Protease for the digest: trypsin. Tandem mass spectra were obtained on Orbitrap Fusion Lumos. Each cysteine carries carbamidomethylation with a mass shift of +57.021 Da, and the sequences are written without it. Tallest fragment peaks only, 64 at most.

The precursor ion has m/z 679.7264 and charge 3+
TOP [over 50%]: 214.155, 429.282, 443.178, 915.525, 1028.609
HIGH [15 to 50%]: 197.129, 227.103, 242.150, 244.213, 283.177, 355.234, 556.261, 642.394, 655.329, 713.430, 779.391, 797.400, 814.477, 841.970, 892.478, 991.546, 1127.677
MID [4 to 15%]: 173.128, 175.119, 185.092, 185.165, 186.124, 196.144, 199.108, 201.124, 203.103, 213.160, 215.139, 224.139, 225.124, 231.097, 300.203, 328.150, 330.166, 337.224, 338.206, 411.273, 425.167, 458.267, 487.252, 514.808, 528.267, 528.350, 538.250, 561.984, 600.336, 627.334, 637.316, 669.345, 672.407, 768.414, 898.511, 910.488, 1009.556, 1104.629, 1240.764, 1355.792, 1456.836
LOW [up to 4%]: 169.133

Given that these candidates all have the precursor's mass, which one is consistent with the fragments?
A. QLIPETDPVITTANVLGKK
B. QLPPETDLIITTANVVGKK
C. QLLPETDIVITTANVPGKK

C fits best. For the b and y ions, the match counts are 8 for A, 2 for B and 20 for C.

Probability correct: 99%
What each peak is:
y4	429.282
y5	528.350
y6	642.394
y7	713.430
y8	814.477
y9	915.525
y9^2+	458.267
y10	1028.609
y10^2+	514.808
y11	1127.677
y12	1240.764
y13	1355.792
y14	1456.836
y16^2+	841.970
y17^2+	898.511
b2	242.150
b3	355.234
b7	797.400
b8	910.488
b9	1009.556
y4-H2O	411.273
b2-H2O	224.139
b2-NH3	225.124
b3-H2O	337.224
b3-NH3	338.206
b7-H2O	779.391
b8-H2O	892.478
b9-H2O	991.546
b10-H2O	1104.629
a2	214.155
int. VP-CO	169.133
int. TT-H2O	185.092
int. IV-CO	185.165
int. GK	186.124
int. VP	197.129
int. PE-CO	199.108
int. TT	203.103
int. IV	213.160
int. IT	215.139
int. PE	227.103
int. ET	231.097
int. PGK	283.177
int. PET	328.150
int. TDI	330.166
int. PETD	443.178
int. PETDI	556.261
int. PETDIV	655.329